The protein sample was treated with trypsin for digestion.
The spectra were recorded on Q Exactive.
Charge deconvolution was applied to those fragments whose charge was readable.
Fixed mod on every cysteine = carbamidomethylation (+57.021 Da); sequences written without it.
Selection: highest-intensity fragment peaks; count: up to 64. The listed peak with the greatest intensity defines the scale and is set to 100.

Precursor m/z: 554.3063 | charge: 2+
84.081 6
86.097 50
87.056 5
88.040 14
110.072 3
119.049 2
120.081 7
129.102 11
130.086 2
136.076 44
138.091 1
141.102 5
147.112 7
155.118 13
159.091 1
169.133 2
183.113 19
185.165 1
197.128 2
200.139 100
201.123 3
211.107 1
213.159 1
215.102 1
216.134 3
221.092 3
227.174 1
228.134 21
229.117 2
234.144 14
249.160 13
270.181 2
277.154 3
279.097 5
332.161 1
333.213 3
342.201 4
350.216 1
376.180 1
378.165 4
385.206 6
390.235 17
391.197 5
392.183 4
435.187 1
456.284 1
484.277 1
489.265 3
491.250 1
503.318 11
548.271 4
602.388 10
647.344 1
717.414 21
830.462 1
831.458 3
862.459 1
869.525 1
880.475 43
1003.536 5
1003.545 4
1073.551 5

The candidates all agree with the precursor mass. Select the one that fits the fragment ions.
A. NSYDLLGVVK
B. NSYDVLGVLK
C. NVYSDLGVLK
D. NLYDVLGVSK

Selected: D, NLYDVLGVSK. Matched b and y ions per candidate: 1 for A, 1 for B, 1 for C and 10 for D.

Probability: 99%
Matched peaks: 147.112 = y1 | 234.144 = y2 | 333.213 = y3 | 390.235 = y4 | 503.318 = y5 | 602.388 = y6 | 717.414 = y7 | 880.475 = y8 | 228.134 = b2 | 391.197 = b3 | 129.102 = y1-H2O | 130.086 = y1-NH3 | 216.134 = y2-H2O | 862.459 = y8-H2O | 211.107 = b2-NH3 | 87.056 = a1 | 200.139 = a2 | 185.165 = int. VL-CO | 213.159 = int. VL | 215.102 = int. DV | 249.160 = int. LY-CO | 270.181 = int. VLG | 277.154 = int. LY | 279.097 = int. YD | 378.165 = int. YDV | 385.206 = int. DVLG | 392.183 = int. LYD | 491.250 = int. LYDV | 84.081 = imm(K-NH3) | 86.097 = imm(L/I) | 88.040 = imm(D) | 136.076 = imm(Y)